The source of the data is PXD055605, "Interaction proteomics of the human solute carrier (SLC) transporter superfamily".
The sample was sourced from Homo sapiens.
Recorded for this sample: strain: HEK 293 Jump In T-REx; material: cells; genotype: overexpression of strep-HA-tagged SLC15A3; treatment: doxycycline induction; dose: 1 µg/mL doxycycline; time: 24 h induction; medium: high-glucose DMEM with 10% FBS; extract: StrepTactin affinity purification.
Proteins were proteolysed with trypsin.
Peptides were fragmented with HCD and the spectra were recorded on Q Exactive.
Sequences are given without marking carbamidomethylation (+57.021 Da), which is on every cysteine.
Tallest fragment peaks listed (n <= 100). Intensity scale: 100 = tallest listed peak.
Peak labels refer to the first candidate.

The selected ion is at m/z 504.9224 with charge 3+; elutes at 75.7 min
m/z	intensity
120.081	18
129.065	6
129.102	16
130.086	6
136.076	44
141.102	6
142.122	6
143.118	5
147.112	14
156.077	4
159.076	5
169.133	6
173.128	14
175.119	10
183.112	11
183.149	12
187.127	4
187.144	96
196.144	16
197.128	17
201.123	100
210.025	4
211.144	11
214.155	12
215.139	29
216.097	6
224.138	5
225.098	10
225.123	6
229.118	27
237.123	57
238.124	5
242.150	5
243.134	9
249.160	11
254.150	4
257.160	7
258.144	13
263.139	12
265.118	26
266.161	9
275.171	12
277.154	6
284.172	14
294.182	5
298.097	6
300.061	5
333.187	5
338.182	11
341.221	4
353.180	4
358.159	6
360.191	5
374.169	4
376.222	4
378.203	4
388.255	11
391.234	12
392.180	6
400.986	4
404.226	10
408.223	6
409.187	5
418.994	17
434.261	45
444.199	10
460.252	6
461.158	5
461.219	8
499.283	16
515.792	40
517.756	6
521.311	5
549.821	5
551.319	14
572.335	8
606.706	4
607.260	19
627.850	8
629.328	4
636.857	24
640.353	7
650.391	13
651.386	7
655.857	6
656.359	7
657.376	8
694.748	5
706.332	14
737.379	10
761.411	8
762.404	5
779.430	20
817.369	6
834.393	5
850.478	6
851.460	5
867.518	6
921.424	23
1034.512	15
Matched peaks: y1+ +K (147.112), y2+ +H (284.172), y3+ +C (444.199), y4+ +Y (607.260), y5+ +V (706.332), y6+ +Q (834.393), y7+ +S (921.424), y7++ (461.219), y8+ +L (1034.512), y8++ (517.756), b2+ +TL (215.139), y1-H2O+ (129.102), y1-NH3+ (130.086), y2-H2O+ (266.161), y6-NH3+ (817.369), y6-NH3++ (409.187), b2-H2O+ (197.128), a2+ (187.144), LTY-H2O internal (360.191), LTY internal (378.203), YCH internal (461.158), Imm-Y (136.076)
Likeliest peptide: TLTYLSQVYCHK (high)
PTMs: only the fixed ones
Calculated monoisotopic mass: 1511.7443 Da
Mass error: +0.7 ppm
Explained intensity: 30%
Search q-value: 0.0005
Protein match: GPI-N-acetylgalactosamine transferase PGAP4 (PGAP4, Q9BRR3)
Residues whose order the peaks leave open: T1-L2, T3-Y4